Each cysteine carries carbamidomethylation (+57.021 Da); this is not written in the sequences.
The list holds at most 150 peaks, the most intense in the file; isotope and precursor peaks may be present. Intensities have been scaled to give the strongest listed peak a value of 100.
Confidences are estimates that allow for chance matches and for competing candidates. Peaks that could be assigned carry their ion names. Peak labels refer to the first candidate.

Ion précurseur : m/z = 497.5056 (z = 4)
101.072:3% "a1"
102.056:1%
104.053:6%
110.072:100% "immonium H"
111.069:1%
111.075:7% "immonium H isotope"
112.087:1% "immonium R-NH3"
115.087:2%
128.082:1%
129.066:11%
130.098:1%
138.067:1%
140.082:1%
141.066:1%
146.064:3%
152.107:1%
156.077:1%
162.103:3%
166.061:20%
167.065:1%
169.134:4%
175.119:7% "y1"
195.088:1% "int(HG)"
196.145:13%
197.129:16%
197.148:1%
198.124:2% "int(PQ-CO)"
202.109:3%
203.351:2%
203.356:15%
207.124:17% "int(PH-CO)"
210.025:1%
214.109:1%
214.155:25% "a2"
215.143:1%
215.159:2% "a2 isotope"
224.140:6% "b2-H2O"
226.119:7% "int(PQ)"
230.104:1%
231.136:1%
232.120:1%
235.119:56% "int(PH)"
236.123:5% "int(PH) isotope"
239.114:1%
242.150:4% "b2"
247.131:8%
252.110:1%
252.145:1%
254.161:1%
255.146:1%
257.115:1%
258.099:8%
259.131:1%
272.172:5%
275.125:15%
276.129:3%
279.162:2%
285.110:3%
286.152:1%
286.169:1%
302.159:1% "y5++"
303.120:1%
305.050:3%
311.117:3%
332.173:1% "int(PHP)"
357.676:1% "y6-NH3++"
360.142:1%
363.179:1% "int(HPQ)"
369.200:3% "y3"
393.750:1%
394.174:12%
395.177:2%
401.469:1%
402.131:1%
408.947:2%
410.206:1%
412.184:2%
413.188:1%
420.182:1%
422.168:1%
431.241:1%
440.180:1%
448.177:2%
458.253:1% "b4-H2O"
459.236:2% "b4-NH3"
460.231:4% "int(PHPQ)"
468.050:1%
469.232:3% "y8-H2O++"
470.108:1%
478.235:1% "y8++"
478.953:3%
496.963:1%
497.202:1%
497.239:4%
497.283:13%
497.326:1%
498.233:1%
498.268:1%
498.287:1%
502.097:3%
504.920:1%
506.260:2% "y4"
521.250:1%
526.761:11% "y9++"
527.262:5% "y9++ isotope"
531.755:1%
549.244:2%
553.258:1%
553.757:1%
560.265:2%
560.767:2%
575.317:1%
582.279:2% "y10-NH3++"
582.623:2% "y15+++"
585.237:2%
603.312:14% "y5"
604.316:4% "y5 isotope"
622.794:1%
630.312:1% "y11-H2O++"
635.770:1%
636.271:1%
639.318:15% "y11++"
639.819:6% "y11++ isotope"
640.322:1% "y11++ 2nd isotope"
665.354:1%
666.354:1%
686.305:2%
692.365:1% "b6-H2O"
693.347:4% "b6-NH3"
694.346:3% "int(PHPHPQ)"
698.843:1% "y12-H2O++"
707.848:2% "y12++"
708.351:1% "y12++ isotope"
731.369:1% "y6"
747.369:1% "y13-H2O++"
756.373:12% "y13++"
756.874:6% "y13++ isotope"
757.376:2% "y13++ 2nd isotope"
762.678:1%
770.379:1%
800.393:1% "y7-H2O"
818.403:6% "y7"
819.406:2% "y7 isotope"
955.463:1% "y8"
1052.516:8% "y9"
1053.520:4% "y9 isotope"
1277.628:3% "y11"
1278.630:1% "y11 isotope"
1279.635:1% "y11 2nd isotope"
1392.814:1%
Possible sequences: {"QIPHPHPQPHSQPHGHR": 0.99}
Modified residues: none
Chemical formula: C87H127N33O22
Theoretical neutral mass: 1985.9833 Da
Precursor error: +5.0 ppm
Intensity explained: 60%
Bonds covered: 12 of 16
Observed mass: 1985.993 Da

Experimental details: The sample was obtained from Homo sapiens. Sample details: strain: U2OS; material: cells; method: Q Exactive HF; fraction: F2. Peptide fragmentation: HCD.